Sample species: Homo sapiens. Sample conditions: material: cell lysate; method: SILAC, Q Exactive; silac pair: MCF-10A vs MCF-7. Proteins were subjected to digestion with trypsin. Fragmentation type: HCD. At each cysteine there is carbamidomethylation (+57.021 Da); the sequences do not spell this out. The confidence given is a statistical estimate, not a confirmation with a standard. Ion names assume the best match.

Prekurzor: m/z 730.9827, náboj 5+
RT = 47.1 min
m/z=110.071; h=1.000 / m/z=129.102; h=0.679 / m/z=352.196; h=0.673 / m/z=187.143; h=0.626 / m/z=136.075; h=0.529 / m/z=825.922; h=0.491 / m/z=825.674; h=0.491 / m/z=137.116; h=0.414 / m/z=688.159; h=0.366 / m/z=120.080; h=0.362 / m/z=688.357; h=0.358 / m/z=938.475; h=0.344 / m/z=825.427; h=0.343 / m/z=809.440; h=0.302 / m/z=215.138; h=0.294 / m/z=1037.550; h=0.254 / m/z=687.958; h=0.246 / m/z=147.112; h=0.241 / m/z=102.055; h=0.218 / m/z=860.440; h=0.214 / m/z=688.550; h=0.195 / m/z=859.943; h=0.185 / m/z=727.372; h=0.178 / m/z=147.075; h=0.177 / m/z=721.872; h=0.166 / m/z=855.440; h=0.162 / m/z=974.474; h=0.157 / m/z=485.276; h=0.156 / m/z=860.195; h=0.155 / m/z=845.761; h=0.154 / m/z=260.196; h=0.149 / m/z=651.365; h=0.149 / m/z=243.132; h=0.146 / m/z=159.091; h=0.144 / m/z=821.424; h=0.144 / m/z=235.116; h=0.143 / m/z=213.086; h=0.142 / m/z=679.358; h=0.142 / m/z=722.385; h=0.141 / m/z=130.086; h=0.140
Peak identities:
147.112 → y1
260.196 → y2
651.365 → y5
809.440 → y7
938.475 → y8
1037.550 → y9
687.958 → y29^5
215.138 → b2
352.196 → b3
129.102 → y1-H2O
130.086 → y1-NH3
187.143 → a2
727.372 → prec-NH3^5
213.086 → internal PD
235.116 → internal HP
102.055 → imm(E)
110.071 → imm(H)
136.075 → imm(Y)
159.091 → imm(W)
688.159 → y29^5 M+1
688.357 → y29^5 M+2
Assignment: TLHPDLGTDKDKEQWKEVHKQVVESAYEVIK at M+1 - very likely, 90%
Modified residues: none
Backbone bonds with an ion: 8 of 30
From protein: L-lactate dehydrogenase A chain (LDHA, P00338)
Residues: 213-243
Organism: Homo sapiens
Order not fixed by the main ion series: T1-L2, P4-V22, S25-A26, Y27-V29